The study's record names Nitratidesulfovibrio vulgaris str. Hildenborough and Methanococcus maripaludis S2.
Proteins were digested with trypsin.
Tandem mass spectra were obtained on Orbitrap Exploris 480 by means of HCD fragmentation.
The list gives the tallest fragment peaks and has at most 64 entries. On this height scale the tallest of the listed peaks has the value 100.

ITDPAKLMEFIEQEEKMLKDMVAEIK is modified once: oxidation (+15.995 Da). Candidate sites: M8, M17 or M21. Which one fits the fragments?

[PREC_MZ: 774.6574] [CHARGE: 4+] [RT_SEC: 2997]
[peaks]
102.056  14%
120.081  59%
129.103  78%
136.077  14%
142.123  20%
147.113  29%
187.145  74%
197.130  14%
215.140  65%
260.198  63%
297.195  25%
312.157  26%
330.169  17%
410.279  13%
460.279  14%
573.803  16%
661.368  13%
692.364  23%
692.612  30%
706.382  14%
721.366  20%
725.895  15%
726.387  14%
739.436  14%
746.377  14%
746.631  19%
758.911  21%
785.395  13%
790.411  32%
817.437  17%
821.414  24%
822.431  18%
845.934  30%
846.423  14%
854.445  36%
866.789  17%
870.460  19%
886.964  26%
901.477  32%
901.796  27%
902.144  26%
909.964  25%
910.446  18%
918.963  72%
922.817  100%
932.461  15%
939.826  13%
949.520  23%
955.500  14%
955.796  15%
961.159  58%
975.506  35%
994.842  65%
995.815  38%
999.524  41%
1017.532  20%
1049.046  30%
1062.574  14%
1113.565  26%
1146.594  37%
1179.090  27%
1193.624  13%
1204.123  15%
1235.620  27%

Supporting ion data: y6 at 706.382, y7 at 821.414 and y8 at 949.520. Fit: M21, not M17. Judged by y15^2+ at 918.963, b9 at 999.524 and b10 at 1146.594, the fit is to M21 and not to M8. The peptide is ITDPAKLMEFIEQEEKMLKDM(+15.99)VAEIK; the site is M21.

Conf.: 99%
Assigned peaks: {"y1": 147.113, "y2": 260.198, "y4": 460.279, "y6": 706.382, "y7": 821.414, "y8": 949.520, "y10": 1193.624, "y11^2+": 661.368, "y12^2+": 725.895, "y13^2+": 790.411, "y14^2+": 854.445, "y15^2+": 918.963, "y16^2+": 975.506, "y17^2+": 1049.046, "y18^2+": 1113.565, "y19^2+": 1179.090, "y20^2+": 1235.620, "y21^3+": 866.789, "y23^3+": 922.817, "y23^4+": 692.364, "y24^3+": 961.159, "y25^3+": 994.842, "b2": 215.140, "b3": 330.169, "b7": 739.436, "b9": 999.524, "b10": 1146.594, "b10^2+": 573.803, "b21^3+": 846.423, "y1-H2O": 129.103, "y14-NH3^2+": 845.934, "y15-CH4SO^2+": 886.964, "y15-H2O^2+": 909.964, "y15-NH3^2+": 910.446, "b2-H2O": 197.130, "b3-H2O": 312.157, "a2": 187.145, "internal-PAK": 297.195, "internal-PAKL": 410.279, "immonium E": 102.056, "immonium F": 120.081, "y23^4+ 13C": 692.612}